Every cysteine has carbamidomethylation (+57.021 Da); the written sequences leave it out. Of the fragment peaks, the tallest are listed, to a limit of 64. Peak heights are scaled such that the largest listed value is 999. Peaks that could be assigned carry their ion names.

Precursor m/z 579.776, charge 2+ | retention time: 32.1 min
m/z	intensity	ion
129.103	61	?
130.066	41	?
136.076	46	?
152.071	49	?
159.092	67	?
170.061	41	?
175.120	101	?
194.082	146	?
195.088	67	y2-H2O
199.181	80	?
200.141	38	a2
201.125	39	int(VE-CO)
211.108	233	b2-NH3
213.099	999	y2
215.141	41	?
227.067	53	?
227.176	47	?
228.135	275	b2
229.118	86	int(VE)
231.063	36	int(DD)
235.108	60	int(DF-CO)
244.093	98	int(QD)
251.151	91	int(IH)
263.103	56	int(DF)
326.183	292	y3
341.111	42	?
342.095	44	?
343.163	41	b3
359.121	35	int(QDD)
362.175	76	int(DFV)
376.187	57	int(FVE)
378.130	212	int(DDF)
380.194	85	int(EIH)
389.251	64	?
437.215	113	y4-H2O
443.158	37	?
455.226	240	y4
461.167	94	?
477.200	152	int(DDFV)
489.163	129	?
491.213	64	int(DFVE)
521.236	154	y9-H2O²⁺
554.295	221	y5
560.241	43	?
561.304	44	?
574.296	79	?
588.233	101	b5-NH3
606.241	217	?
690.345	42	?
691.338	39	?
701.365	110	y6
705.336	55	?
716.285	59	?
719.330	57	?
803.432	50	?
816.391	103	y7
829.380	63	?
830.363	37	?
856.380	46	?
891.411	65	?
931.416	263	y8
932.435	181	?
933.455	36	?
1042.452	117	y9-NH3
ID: VQDDFVEIHG 0.99
Modified residues: none
Theoretical neutral mass: 1157.5353 Da
Explained intensity: 66%
Bond coverage: 7 of 9
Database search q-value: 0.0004
Protein: Alpha-crystallin A chain (CRYAA, P02489)
Taxon: Homo sapiens
Neutral mass: 1157.537 Da
Specificity: one end was not made by the enzyme

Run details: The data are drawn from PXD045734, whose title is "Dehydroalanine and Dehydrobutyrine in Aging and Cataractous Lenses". Origin (species): Homo sapiens. Sample details: material: lens fiber cells; extract: urea-insoluble fraction. The peptides result from digestion with trypsin. Recorded with HCD fragmentation (instrument: Q Exactive).